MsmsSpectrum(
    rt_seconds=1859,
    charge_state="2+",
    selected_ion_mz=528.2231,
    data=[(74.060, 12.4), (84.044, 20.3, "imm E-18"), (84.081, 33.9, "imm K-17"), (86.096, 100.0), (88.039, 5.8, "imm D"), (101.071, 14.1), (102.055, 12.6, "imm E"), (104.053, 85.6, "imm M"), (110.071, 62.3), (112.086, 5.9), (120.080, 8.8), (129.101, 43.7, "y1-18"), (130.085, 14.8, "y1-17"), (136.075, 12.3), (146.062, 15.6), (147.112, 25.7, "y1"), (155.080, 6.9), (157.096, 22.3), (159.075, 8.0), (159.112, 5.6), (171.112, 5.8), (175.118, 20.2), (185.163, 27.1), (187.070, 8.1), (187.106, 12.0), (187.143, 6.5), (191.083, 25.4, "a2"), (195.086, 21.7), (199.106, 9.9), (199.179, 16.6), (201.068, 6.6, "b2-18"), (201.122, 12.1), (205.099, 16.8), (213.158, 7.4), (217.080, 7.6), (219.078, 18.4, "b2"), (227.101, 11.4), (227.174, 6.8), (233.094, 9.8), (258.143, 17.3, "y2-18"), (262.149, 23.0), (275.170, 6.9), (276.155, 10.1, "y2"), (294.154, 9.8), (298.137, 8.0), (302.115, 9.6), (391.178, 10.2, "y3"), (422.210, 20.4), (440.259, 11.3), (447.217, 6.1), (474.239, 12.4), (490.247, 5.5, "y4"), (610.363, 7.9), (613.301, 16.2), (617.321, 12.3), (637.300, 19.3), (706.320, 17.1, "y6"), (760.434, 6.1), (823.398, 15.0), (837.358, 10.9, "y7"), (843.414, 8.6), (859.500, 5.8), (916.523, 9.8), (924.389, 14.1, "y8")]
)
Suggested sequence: MSMSEVDEK
Reliability: near certain, 99%
Other contenders: nothing close
Formula: C41H70N10O18S2
Theoretical neutral mass: 1054.4311 Da
Mass error: +0.5 ppm
Bonds covered: 7 of 8
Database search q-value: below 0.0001
Species: Sparus aurata
Measured neutral mass: 1054.432 Da
Stretches of unproven order: S4-E5

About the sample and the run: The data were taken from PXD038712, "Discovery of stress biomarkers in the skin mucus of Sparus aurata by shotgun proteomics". Material from Sparus aurata was analysed. Experimental condition: material: skin mucus; treatment: hypoxia. Protease used: trypsin. The instrument used was Q Exactive.